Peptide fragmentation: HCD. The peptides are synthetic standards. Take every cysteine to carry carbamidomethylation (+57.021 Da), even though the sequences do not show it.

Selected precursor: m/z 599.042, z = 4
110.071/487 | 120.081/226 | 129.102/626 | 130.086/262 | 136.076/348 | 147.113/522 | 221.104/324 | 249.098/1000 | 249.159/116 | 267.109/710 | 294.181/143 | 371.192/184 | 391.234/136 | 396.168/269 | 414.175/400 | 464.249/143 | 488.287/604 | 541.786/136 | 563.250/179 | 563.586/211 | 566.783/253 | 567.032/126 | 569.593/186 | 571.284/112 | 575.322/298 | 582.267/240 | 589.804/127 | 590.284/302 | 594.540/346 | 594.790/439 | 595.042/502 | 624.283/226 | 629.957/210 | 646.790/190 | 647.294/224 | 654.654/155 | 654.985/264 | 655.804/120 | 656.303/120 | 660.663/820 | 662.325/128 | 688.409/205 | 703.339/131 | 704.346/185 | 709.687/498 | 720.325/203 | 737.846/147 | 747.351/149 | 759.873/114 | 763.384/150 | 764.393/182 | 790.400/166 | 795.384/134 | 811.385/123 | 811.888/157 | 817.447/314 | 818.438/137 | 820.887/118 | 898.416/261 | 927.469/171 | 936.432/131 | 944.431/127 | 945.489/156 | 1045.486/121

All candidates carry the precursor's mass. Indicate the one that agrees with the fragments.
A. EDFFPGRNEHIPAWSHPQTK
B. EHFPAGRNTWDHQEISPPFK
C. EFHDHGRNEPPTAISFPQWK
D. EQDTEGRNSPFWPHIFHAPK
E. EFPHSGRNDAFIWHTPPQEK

Answer: B
Match counts for b and y ions: 2 for A, 15 for B, 4 for C, 1 for D and 3 for E.

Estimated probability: 99%
Peak annotations:
110.071: imm H
120.081: imm F
129.102: y_1-H2O
130.086: y_1-NH3
147.113: y_1
249.098: b_2-H2O
267.109: b_2
294.181: y_2
371.192: internal QEI
391.234: y_3
396.168: b_3-H2O
414.175: b_3
464.249: y_8-H2O(2+)
488.287: y_4
541.786: y_9(2+)
566.783: y_19(4+)
567.032: y_19(4+)+i
575.322: y_5
582.267: b_5
594.540: precursor-H2O(4+)
594.790: precursor-NH3(4+)
595.042: precursor-NH3(4+)+i
647.294: b_11-H2O(2+)
656.303: b_11(2+)
660.663: y_17(3+)
688.409: y_6
709.687: y_18(3+)
795.384: b_7
817.447: y_7
944.431: b_16-H2O(2+)